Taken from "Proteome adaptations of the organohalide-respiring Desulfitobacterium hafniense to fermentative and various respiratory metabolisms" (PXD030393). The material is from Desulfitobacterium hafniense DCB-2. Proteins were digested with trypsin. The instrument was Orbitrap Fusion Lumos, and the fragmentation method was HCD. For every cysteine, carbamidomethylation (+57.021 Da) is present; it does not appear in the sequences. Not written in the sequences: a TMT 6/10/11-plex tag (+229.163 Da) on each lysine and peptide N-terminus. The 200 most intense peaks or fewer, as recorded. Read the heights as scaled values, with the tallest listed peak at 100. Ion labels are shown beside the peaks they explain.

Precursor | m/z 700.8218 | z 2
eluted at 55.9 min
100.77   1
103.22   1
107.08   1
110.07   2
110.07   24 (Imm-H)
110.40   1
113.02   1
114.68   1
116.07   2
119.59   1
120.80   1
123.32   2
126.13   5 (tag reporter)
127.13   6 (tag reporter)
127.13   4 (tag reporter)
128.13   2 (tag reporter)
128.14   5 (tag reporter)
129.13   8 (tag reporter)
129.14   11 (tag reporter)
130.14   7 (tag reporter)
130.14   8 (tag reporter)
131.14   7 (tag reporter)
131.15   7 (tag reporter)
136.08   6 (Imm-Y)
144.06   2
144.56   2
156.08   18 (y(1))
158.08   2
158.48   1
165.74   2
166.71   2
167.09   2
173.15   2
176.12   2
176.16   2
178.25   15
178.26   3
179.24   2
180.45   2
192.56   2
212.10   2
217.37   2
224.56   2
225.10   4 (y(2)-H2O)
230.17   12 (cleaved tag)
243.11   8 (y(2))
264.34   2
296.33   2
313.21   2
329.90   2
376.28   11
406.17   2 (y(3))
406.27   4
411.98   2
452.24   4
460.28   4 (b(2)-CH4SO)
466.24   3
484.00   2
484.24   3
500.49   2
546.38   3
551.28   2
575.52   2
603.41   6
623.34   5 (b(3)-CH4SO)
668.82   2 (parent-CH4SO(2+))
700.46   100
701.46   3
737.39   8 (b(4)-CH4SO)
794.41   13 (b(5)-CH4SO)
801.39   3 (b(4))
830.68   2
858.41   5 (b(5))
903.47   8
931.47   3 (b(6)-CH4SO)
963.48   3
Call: M[+15.9949]FYNGHYSH (confidence 0.99)
Mods: oxidation on M1
Chemical formula: C61[13C]4H86N15[15N]O17S
Calculated mass: 1399.6182 Da
Share of listed intensity explained: 45%
Cleavages seen: 5 of 8
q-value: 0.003
Precursor neutral mass: 1399.629 Da
Peptide ends: one end was not made by the enzyme